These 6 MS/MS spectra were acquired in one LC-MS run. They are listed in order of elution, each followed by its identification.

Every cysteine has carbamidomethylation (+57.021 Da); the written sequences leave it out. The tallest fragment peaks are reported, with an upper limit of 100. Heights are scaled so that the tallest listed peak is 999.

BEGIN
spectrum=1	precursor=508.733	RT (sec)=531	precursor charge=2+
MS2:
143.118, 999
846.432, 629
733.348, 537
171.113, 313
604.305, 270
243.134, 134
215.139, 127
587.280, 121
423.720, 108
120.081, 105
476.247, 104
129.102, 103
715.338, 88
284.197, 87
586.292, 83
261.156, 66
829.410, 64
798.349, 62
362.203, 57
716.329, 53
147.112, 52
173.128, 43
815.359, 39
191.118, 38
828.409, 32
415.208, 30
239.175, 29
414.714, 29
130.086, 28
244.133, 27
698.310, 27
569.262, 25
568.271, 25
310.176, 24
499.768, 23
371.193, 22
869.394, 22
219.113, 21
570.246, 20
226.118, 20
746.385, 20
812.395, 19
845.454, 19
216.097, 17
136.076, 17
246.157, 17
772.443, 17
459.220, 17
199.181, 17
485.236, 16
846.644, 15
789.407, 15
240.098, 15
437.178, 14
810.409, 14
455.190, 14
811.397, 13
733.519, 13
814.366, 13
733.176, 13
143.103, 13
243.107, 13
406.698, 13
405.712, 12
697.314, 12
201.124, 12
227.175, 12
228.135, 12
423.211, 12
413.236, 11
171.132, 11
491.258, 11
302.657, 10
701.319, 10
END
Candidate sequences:
1. FATEEEYK [0.90]
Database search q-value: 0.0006
Peak labels: 120.08 (imm. F), 129.10 (y1-H2O), 130.09 (y1-NH3), 136.08 (imm. Y), 147.11 (y1), 191.12 (a2), 219.11 (b2), 310.18 (y2), 568.27 (y4), 697.31 (y5), 798.35 (y6), 869.39 (y7)
Another precursor seems to contribute: GILEQNTNK, 2+, precursor 508.77. Ions: 171.11 (b2), 261.16 (y2), 284.20 (b3), 362.20 (y3), 413.24 (b4), 476.25 (y4), 604.31 (y5), 733.35 (y6), 846.43 (y7)

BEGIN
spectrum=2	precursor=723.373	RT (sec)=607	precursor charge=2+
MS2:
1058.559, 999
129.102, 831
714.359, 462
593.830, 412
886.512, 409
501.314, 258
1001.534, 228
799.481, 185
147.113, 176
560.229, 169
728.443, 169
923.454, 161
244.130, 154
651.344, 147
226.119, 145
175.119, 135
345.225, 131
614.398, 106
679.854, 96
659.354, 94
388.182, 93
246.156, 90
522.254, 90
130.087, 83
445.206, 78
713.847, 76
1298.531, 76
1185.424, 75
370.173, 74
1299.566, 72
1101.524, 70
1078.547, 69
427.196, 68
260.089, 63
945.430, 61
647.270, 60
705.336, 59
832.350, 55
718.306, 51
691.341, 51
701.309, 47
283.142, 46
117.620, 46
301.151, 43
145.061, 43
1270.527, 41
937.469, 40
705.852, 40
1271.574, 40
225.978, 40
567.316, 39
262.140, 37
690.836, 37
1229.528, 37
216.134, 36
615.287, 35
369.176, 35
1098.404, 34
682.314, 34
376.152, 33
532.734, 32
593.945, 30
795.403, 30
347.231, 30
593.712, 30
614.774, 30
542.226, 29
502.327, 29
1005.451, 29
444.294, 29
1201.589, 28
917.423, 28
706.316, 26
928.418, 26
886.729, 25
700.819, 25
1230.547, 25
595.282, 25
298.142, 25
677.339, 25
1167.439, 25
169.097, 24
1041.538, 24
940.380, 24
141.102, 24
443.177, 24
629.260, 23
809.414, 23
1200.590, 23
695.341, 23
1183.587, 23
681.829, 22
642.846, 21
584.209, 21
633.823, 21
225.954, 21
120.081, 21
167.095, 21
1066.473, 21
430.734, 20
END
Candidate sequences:
1. SGDKGDSANIGVVAR [0.99]
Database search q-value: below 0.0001
Peak labels: 145.06 (b2), 175.12 (y1), 216.13 (internal-DK-CO), 244.13 (internal-DK), 246.16 (y2), 260.09 (b3), 301.15 (internal-GDK), 345.23 (y3), 370.17 (b4-H2O), 388.18 (b4), 427.20 (b5-H2O), 444.29 (y4), 445.21 (b5), 501.31 (y5), 542.23 (b6-H2O), 560.23 (b6), 593.83 (y12^2), 614.40 (y6), 629.26 (b7-H2O), 647.27 (b7), 651.34 (y13^2), 679.85 (y14^2), 714.36 (prec-H2O^2), 718.31 (b8), 728.44 (y7), 799.48 (y8), 832.35 (b9), 886.51 (y9), 945.43 (b10), 1001.53 (y10), 1041.54 (y11-NH3), 1058.56 (y11), 1101.52 (b12), 1200.59 (b13), 1201.59 (b13 iso1)

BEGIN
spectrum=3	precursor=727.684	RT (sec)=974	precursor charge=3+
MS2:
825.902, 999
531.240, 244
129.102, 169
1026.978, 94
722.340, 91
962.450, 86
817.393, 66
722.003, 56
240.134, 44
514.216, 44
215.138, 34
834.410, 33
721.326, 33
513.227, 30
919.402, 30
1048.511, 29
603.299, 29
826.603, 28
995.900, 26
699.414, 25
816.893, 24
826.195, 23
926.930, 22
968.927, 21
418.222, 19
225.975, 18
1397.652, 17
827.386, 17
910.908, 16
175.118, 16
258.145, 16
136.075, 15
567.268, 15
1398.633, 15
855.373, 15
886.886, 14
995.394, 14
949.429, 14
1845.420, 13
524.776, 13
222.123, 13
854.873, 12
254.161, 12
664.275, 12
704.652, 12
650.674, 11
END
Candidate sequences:
1. KEASDPRPHDVDSSLEGWR [0.99]
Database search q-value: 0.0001
Peak labels: 175.12 (y1), 240.13 (b2-H2O), 254.16 (internal-PR), 258.15 (b2), 418.22 (y3), 513.23 (b5-H2O), 514.22 (b5-NH3), 531.24 (b5), 567.27 (b10^2), 603.30 (internal-PRPHD), 722.00 (prec-NH3^3), 722.34 (prec-NH3^3 iso1), 816.89 (y14-H2O^2), 817.39 (y7-NH3), 825.90 (y14^2), 834.41 (y7), 910.91 (b17^2), 926.93 (y16^2), 949.43 (y8), 962.45 (y17^2), 1026.98 (y18^2), 1048.51 (y9), 1397.65 (y12)

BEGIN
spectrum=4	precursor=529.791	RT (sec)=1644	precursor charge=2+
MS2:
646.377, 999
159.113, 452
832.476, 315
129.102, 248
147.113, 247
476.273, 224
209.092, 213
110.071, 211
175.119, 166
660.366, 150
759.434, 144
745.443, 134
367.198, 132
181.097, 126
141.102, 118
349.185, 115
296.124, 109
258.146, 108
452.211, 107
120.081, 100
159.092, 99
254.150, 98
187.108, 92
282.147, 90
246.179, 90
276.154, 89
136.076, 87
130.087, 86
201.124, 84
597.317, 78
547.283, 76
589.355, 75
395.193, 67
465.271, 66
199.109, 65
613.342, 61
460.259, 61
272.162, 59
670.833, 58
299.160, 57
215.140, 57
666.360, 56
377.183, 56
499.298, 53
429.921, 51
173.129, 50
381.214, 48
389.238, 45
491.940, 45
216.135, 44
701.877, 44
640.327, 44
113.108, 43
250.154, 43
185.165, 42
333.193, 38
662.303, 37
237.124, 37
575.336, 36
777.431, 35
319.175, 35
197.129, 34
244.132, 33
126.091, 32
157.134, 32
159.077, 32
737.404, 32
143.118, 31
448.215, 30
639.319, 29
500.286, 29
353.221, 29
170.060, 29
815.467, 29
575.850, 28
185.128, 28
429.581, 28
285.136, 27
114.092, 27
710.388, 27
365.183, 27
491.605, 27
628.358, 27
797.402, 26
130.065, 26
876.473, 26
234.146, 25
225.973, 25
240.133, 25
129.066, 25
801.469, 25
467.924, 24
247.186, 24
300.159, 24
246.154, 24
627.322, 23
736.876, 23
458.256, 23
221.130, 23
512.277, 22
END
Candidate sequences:
1. EPSVGLSLEK [0.99]
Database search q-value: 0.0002
Peak labels: 129.10 (y1-H2O), 130.09 (y1-NH3), 147.11 (y1), 199.11 (a2), 209.09 (b2-H2O), 258.15 (y2-H2O), 276.15 (y2), 296.12 (b3-H2O), 389.24 (y3), 395.19 (b4-H2O), 452.21 (b5-H2O), 458.26 (y4-H2O), 465.27 (y9^2), 476.27 (y4), 589.36 (y5), 646.38 (y6), 745.44 (y7), 832.48 (y8)

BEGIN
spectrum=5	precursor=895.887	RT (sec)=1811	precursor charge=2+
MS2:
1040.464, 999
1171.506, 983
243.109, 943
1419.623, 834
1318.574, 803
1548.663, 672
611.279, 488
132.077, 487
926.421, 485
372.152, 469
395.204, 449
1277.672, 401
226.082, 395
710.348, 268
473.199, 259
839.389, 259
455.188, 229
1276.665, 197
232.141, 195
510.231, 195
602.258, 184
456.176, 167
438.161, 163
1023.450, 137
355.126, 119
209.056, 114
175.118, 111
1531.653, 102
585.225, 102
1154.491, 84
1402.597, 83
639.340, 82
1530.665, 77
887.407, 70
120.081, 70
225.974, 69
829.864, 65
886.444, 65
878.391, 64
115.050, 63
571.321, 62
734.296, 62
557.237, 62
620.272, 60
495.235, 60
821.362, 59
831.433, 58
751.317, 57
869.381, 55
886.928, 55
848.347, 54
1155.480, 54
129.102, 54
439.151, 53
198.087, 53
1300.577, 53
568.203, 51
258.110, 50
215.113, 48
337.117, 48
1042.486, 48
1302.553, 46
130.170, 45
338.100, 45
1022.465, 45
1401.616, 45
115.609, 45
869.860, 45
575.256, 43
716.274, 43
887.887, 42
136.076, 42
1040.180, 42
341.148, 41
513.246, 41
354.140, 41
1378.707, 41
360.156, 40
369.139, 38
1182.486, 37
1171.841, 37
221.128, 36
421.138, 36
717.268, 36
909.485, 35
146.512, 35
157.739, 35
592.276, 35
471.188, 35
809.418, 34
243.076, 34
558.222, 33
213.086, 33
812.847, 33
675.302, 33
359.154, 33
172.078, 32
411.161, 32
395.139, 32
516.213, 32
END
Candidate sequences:
1. NQETFMNSEVTDYGR [0.99]
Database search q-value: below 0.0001
Peak labels: 120.08 (imm. F), 136.08 (imm. Y), 175.12 (y1), 215.11 (a2), 226.08 (b2-NH3), 232.14 (y2), 243.11 (b2), 258.11 (internal-QE), 341.15 (internal-QET-H2O), 354.14 (b3-H2O), 355.13 (b3-NH3), 359.15 (internal-QET), 372.15 (b3), 395.20 (y3), 455.19 (b4-H2O), 456.18 (b4-NH3), 473.20 (b4), 510.23 (y4), 592.28 (a5), 602.26 (b5-H2O), 611.28 (y5), 620.27 (b5), 710.35 (y6), 829.86 (y14-H2O^2), 839.39 (y7), 926.42 (y8), 1040.46 (y9), 1171.51 (y10), 1318.57 (y11), 1401.62 (y12-H2O), 1402.60 (y12-NH3), 1419.62 (y12), 1530.67 (y13-H2O), 1548.66 (y13)

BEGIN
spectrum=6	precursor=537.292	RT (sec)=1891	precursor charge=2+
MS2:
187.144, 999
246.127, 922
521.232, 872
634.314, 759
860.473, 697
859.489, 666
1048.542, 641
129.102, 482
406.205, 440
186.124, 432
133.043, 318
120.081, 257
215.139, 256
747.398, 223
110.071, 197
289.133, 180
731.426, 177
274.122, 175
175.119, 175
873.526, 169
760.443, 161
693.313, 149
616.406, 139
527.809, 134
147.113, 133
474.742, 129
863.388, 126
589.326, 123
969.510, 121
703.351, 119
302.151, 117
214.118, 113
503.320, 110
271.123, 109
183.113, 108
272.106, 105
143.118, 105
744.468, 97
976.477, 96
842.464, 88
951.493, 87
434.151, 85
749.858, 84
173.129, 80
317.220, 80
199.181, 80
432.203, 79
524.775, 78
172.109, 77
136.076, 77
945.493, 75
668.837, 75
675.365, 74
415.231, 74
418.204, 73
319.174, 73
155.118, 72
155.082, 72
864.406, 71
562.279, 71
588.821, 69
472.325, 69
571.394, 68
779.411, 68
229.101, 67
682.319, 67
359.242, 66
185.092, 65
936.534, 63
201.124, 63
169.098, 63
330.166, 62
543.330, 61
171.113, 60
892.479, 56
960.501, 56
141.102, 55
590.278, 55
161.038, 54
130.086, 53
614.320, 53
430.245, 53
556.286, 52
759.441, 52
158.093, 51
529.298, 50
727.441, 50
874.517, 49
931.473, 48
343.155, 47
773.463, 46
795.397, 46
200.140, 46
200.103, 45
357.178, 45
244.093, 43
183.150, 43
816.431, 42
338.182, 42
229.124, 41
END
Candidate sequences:
1. NVECVLLAR [0.90]
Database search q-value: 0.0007; Protein match: S-methyl-5'-thioadenosine phosphorylase (mtap, A0A8D3A3Z8); Taxon: Scophthalmus maximus
Peak labels: 133.04 (imm. C(cam)), 158.09 (y1-NH3), 175.12 (y1), 186.12 (a2), 214.12 (b2), 343.16 (b3), 359.24 (y3), 472.33 (y4), 571.39 (y5), 731.43 (y6), 842.46 (y7-H2O), 860.47 (y7)
Another precursor seems to contribute: CICKPGFLLDSSGR, 3+, precursor 537.27. Ions: 274.12 (b2), 319.17 (y3), 406.21 (y4), 434.15 (b3), 521.23 (y5), 634.31 (y6), 747.40 (y7), 863.39 (b7), 951.49 (y9), 976.48 (b8), 1048.54 (y10)

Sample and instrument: The sample was obtained from Scophthalmus maximus. Experimental condition: material: liver lipid droplets; time: 48 hours post-injection; treatment: PBS injection (control). Protein cleavage by trypsin. Data were collected with HCD fragmentation on Q Exactive HF.